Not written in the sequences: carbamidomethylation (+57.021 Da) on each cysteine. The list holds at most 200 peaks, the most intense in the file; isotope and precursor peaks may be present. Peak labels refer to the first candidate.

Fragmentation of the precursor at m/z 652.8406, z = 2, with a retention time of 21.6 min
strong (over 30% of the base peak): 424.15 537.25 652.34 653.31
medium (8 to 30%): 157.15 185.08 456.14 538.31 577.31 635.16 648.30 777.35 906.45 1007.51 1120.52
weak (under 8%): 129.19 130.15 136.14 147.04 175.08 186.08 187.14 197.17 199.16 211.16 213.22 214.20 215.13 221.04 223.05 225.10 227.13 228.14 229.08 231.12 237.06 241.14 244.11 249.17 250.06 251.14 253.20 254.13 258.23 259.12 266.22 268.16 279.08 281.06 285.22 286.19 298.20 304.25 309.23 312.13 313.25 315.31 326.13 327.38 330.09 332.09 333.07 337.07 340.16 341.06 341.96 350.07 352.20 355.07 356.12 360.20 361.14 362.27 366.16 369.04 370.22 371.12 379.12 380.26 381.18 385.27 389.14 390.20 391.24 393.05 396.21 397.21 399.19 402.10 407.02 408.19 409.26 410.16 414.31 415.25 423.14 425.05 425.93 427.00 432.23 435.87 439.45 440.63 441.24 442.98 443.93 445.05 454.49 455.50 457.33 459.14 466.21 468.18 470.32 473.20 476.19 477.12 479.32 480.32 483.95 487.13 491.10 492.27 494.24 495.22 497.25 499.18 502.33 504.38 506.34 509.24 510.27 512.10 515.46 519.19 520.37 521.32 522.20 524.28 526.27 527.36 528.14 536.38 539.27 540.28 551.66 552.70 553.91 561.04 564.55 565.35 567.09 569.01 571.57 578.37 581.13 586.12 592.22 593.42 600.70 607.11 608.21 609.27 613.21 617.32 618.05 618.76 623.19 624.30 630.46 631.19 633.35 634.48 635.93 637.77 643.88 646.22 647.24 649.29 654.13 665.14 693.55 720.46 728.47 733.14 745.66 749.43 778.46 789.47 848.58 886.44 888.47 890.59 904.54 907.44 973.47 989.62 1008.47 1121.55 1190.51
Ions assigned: 147.04 [y1 +K], 332.09 [y3 +NA], 389.14 [y4 +G], 476.19 [y5 +S], 577.31 [y6 +T], 648.30 [y7 +A], 777.35 [y8 +E], 906.45 [y9 +E], 1007.51 [y10 +T], 1120.52 [y11 +L], 185.08 [b2 +AL], 298.20 [b3 +L], 399.19 [b4 +T], 973.47 [b10], 381.18 [b4-H2O], 157.15 [a2], 643.88 [precursor-H2O²⁺], 578.37 [y6 13C], 649.29 [y7 13C], 778.46 [y8 13C], 907.44 [y9 13C], 1008.47 [y10 13C], 1121.55 [y11 13C]
Possible peptides:
1) ALLTEEATSGNAK (confidence 99%)
Chemical formula: C54H93N15O22 | Monoisotopic mass: 1303.6620 Da | Mass error: +3.6 ppm | Matched intensity: 19% | Backbone bonds with an ion: 10 of 12 | Protein match: Solute carrier family 11 (Proton-coupled divalent metal ion transporter), member 2 (SLC11A2, A0A0B8S011) | Location: 550-562 | Measured neutral mass: 1303.667 Da

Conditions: organism=Sus scrofa domesticus. Sample conditions: strain: Duroc; material: seminal plasma extracellular vesicles; method: nano-LC C18, Orbitrap Fusion Lumos, positive mode, data-dependent acquisition. The peptides result from digestion with trypsin. Precursors were fragmented using HCD. MS2 resolution: low (0.5 m/z tolerance).